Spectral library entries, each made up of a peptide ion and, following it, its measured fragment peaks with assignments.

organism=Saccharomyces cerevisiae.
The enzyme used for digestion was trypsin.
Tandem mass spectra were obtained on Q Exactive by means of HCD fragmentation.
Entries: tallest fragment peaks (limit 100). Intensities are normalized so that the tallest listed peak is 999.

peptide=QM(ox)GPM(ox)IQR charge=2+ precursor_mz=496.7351
70.066	497	P immonium
71.061	30	?
72.081	368	?
74.061	82	?
83.061	69	?
84.044	193	Q-NH3 immonium
84.081	470	?
86.096	960	L/I immonium
101.071	201	a1
102.055	52	?
110.071	698	?
112.087	52	R-NH3 immonium
120.081	604	?
127.087	93	?
129.065	55	?
129.102	454	?
130.085	102	?
136.075	105	?
138.066	95	?
141.101	208	?
143.117	276	?
147.113	206	?
155.081	56	?
157.133	76	?
158.092	85	y1-NH3
164.118	112	?
166.097	125	?
167.081	340	?
169.096	215	?
171.112	213	?
173.128	45	?
175.118	530	y1
178.051	70	?
184.108	133	?
185.165	78	?
194.093	106	?
195.075	730	?
201.123	71	?
209.139	918	?
212.102	75	b2-CH4SO
213.160	29	?
227.174	46	?
231.079	31	?
233.165	191	?
237.133	567	?
252.098	79	?
258.091	60	b2-H2O
259.073	191	b2-NH3
260.149	56	?
276.100	94	b2
286.147	87	y2-NH3
298.680	82	y5-CH4SO(2+)
302.117	47	int M(ox)GP
303.177	398	y2
316.093	96	b3-NH3
327.188	62	y6-CH4SO(2+)
330.678	201	y5(2+)
332.208	175	?
344.194	403	?
350.220	63	?
359.184	146	y6(2+)
373.187	51	?
400.703	49	?
406.704	48	?
413.144	59	b4-NH3
416.260	299	y3
417.220	75	?
419.240	61	?
423.731	379	?
424.227	308	?
447.229	85	?
447.711	45	?
455.735	999	?
456.723	180	?
468.184	67	?
478.824	103	?
479.822	50	?
487.725	308	p-H2O(2+)
499.298	82	y4-CH4SO
519.289	385	?
530.302	99	?
560.180	77	b5-NH3
563.301	90	y4
590.334	56	?
596.353	121	y5-CH4SO
636.343	49	?
643.390	215	?
644.382	56	?
653.368	706	y6-CH4SO
660.341	106	y5
687.384	196	?
688.376	69	?
717.375	429	y6
719.365	56	?
723.353	76	?
734.369	230	?
756.469	689	?
855.541	180	?
856.532	61	?
881.460	34	?
How sure: confident